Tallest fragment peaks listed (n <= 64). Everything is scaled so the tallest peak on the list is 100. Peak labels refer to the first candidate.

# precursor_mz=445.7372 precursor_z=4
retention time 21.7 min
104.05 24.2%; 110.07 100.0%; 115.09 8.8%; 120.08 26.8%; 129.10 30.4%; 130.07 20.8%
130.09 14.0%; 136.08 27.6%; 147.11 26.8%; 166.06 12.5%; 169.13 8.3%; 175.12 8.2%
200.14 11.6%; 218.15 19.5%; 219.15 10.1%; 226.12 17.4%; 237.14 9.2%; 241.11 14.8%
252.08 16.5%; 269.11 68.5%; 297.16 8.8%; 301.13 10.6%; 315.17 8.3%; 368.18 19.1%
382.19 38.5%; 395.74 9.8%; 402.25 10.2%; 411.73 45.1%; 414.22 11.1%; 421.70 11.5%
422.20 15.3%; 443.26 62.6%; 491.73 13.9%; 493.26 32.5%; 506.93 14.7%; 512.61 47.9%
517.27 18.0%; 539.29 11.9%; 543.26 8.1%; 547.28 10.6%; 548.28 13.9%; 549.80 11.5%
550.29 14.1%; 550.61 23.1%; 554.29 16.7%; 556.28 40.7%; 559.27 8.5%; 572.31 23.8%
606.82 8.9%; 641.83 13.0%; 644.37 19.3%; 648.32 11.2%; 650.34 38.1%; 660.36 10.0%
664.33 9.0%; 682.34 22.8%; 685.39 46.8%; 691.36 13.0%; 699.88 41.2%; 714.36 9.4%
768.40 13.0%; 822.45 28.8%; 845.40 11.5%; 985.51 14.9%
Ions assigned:
104.05	M immonium
110.07	H immonium
129.10	y1-H2O
130.09	y1-NH3
136.08	Y immonium
147.11	y1
200.14	y2-H2O
218.15	y2
226.12	internal-PQ
237.14	internal-HV
241.11	internal-MH-CO
269.11	internal-MH
297.16	internal-PQA
301.13	internal-YH
315.17	internal-SNL
368.18	internal-MHV
382.19	b3
411.73	y7++
443.26	y4
493.26	y8++
512.61	y13+++
543.26	internal-YHIE
548.28	b9++
549.80	y9++
554.29	y5-H2O
556.28	y14+++
572.31	y5
606.82	y10++
641.83	y11-NH3++
650.34	y11++
682.34	b6
685.39	y6
691.36	y12-NH3++
699.88	y12++
768.40	y13++
822.45	y7
985.51	y8
Match: LMHVSNLYHIEPQAK [99%]
Mods: none
Elemental formula: C80H126N22O22S

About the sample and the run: Derived from Desulfofundulus sp. TPOSR. Recorded for this sample: strain: TPOSR (DSM 110707); genome: GCF_011393055.1; material: cells; treatment: lactate (20 mM) as electron donor; time: mid-exponential phase. Proteins were cut into peptides with trypsin. Precursors were fragmented using HCD; instrument: Orbitrap Exploris 480.